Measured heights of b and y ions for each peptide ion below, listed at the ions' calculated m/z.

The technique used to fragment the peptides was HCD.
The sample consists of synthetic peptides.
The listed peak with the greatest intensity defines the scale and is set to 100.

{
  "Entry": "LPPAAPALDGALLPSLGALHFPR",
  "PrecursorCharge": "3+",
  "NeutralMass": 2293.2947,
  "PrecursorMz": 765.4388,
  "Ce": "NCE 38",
  "masses": [175.119, 211.144, 272.172, 278.653, 308.197, 379.234, 399.224, 419.240, 450.271, 455.767, 499.283, 547.324, 547.809, 556.299, 604.351, 618.361, 669.383, 731.445, 740.420, 797.442, 846.472, 903.493, 910.526, 923.023, 974.531, 997.558, 1042.586, 1087.615, 1094.611, 1200.699, 1207.695, 1320.779, 1391.816, 1448.837, 1563.864, 1676.948],
  "heights": [6, 19, 12, 3, 3, 4, 4, 9, 14, 5, 4, 1, 18, 11, 2, 8, 7, 3, 4, 26, 1, 8, 10, 3, 20, 13, 1, 9, 100, 2, 14, 7, 2, 6, 5, 2],
  "ann": ["y1", "b2", "y2", "y4++", "b3", "b4", "y7++", "y3", "b5", "y8++", "y9++", "b6", "y10++", "y4", "y11++", "b7", "y5", "b8", "y6", "y7", "b9", "b10", "y8", "y18++", "b11", "y9", "y21++", "b12", "y10", "b13", "y11", "y12", "y13", "y14", "y15", "y16"]
}

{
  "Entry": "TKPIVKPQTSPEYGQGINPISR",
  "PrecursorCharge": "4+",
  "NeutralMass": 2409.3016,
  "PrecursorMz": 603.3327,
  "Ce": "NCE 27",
  "masses": [175.119, 230.150, 236.648, 262.151, 293.669, 350.211, 375.235, 378.722, 436.250, 440.287, 442.751, 471.262, 472.288, 490.605, 509.612, 539.355, 540.824, 552.298, 552.793, 571.305, 586.331, 589.351, 653.872, 665.841, 667.450, 699.415, 727.727, 735.404, 756.436, 763.914, 827.944, 856.454, 884.495, 912.996, 941.516, 970.018, 1080.641, 1104.580, 1306.737],
  "heights": [3, 43, 15, 6, 14, 3, 4, 1, 1, 1, 6, 2, 73, 2, 10, 6, 5, 2, 2, 20, 100, 1, 50, 2, 1, 14, 2, 18, 49, 14, 10, 43, 5, 4, 5, 2, 2, 1, 1],
  "ann": ["y1", "b2", "y4++", "y2", "y5++", "y6++", "y3", "y7++", "b12+++", "b4", "y8++", "y9++", "y4", "b13+++", "b14+++", "b5", "b10++", "b15+++", "y10++", "b16+++", "y5", "b11++", "b12++", "y12++", "b6", "y6", "y20+++", "b13++", "y7", "b14++", "b15++", "b16++", "y8", "b17++", "y9", "b18++", "b10", "y10", "b12"]
}

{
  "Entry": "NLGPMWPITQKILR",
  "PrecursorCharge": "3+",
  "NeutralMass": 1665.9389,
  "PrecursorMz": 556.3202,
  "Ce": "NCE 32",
  "masses": [175.119, 228.134, 285.156, 288.203, 379.748, 401.287, 436.290, 484.816, 513.249, 529.382, 577.856, 643.376, 657.441, 691.902, 720.413, 758.488, 871.572, 968.625, 1154.704, 1285.745],
  "heights": [5, 28, 4, 3, 3, 4, 1, 35, 1, 5, 31, 6, 5, 12, 24, 15, 7, 100, 8, 3],
  "ann": ["y1", "b2", "b3", "y2", "y6++", "y3", "y7++", "y8++", "b5", "y4", "y9++", "y10++", "y5", "y11++", "y12++", "y6", "y7", "y8", "y9", "y10"]
}

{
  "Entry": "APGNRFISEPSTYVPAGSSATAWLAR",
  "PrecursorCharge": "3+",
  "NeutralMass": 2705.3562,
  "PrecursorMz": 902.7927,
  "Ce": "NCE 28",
  "masses": [169.097, 175.119, 226.119, 246.156, 359.240, 486.749, 496.263, 535.275, 545.319, 545.786, 578.791, 594.312, 616.357, 629.315, 643.331, 643.846, 710.846, 717.404, 756.415, 760.381, 788.441, 843.447, 844.426, 875.473, 962.505, 972.490, 1019.527, 1069.542, 1090.564, 1156.575, 1187.617, 1257.622, 1269.640, 1286.685, 1420.686, 1449.749, 1519.754],
  "heights": [4, 2, 2, 1, 2, 3, 1, 2, 2, 1, 2, 30, 2, 6, 2, 4, 8, 4, 5, 4, 3, 3, 1, 6, 4, 17, 15, 1, 9, 2, 100, 4, 1, 4, 6, 2, 12],
  "ann": ["b2", "y1", "b3", "y2", "y3", "b9++", "b5", "b10++", "y4", "y11++", "b11++", "y12++", "y5", "b12++", "b6", "y13++", "b13++", "y6", "b7", "b14++", "y7", "b8", "b16++", "y8", "y9", "b9", "y10", "b10", "y11", "b11", "y12", "b12", "y24++", "y13", "b13", "y14", "b14"]
}

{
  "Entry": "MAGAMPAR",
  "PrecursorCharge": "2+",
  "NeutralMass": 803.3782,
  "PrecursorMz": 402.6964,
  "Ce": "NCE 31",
  "masses": [175.119, 203.085, 237.628, 246.156, 260.106, 331.143, 343.209, 474.249, 545.286, 602.308, 673.345],
  "heights": [13, 18, 1, 1, 14, 4, 27, 18, 9, 100, 67],
  "ann": ["y1", "b2", "y4++", "y2", "b3", "b4", "y3", "y4", "y5", "y6", "y7"]
}

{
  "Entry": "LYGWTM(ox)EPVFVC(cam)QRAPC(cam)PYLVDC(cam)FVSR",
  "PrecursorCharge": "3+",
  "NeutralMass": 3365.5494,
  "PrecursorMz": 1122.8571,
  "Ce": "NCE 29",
  "masses": [175.119, 262.151, 277.155, 334.176, 520.255, 668.318, 768.339, 783.345, 870.421, 882.414, 897.381, 934.451, 995.498, 1014.466, 1064.000, 1137.534, 1187.069, 1235.595, 1255.614, 1300.116, 1373.634, 1415.645, 1424.158, 1512.697, 1545.708],
  "heights": [5, 3, 21, 26, 8, 33, 5, 5, 9, 6, 8, 8, 7, 31, 16, 27, 4, 100, 13, 25, 17, 4, 23, 8, 6],
  "ann": ["y1", "y2", "b2", "b3", "b4", "y5", "b6", "y6", "y14++", "y7", "b7", "y15++", "y8", "y16++", "y17++", "y18++", "y19++", "y20++", "y10", "y21++", "y22++", "y11", "y23++", "y12", "y25++"]
}

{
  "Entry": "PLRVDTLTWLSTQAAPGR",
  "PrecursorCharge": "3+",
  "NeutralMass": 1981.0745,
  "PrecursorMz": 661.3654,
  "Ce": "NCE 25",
  "masses": [175.119, 211.144, 300.167, 329.193, 350.690, 367.245, 394.206, 400.230, 448.764, 450.749, 471.267, 541.803, 543.788, 581.341, 598.345, 599.326, 641.861, 682.388, 700.374, 701.378, 756.414, 787.406, 791.933, 795.472, 827.452, 896.520, 900.490, 1082.599, 1086.569, 1195.683, 1282.715],
  "heights": [6, 4, 11, 58, 11, 4, 7, 54, 13, 6, 66, 41, 5, 4, 25, 46, 15, 4, 36, 15, 14, 100, 16, 11, 7, 37, 25, 30, 4, 16, 5],
  "ann": ["y1", "b2", "y6++", "y3", "y7++", "b3", "y8++", "y4", "b8++", "y9++", "y5", "b9++", "y10++", "b5", "b10++", "y6", "b11++", "b6", "y7", "y13++", "b13++", "y8", "b14++", "b7", "b15++", "b8", "y9", "b9", "y10", "b10", "b11"]
}

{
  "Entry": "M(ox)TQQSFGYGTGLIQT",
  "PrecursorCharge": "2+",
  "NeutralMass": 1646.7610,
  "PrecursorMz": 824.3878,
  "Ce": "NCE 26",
  "masses": [248.124, 361.208, 689.383, 959.393, 1174.483, 1287.567],
  "heights": [100, 18, 23, 21, 30, 23],
  "ann": ["y2", "y3", "y7", "b8", "b11", "b12"]
}

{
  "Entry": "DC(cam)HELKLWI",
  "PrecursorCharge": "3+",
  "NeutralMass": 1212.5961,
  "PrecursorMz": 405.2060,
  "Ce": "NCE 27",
  "masses": [132.102, 318.181, 413.124, 448.718, 541.758, 542.166, 655.250, 783.345, 896.429],
  "heights": [100, 10, 10, 18, 32, 38, 26, 16, 15],
  "ann": ["y1", "y2", "b3", "b7++", "b8++", "b4", "b5", "b6", "b7"]
}

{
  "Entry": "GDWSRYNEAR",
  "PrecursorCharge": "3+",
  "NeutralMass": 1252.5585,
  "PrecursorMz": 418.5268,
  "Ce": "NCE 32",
  "masses": [173.056, 175.119, 246.156, 375.199, 404.707, 448.223, 489.242, 541.262, 652.305],
  "heights": [13, 39, 40, 8, 9, 100, 9, 72, 11],
  "ann": ["b2", "y1", "y2", "y3", "y6++", "y7++", "y4", "y8++", "y5"]
}

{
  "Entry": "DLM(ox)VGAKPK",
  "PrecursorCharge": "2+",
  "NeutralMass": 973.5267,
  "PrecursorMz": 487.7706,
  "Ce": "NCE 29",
  "masses": [147.113, 229.118, 244.166, 373.715, 376.154, 475.222, 500.319, 599.388, 746.423],
  "heights": [80, 41, 34, 67, 68, 30, 100, 67, 56],
  "ann": ["y1", "b2", "y2", "y7++", "b3", "b4", "y5", "y6", "y7"]
}

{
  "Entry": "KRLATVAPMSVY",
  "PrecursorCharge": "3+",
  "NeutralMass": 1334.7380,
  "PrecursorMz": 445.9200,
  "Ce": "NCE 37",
  "masses": [182.081, 281.150, 285.203, 285.690, 335.224, 370.742, 398.287, 419.269, 484.789, 570.372, 669.441, 740.478, 837.531, 968.571, 1055.603],
  "heights": [100, 4, 2, 1, 2, 7, 1, 12, 2, 5, 14, 64, 2, 4, 3],
  "ann": ["y1", "y2", "b2", "b5++", "b6++", "b7++", "b3", "b8++", "b9++", "b5", "b6", "b7", "b8", "b9", "b10"]
}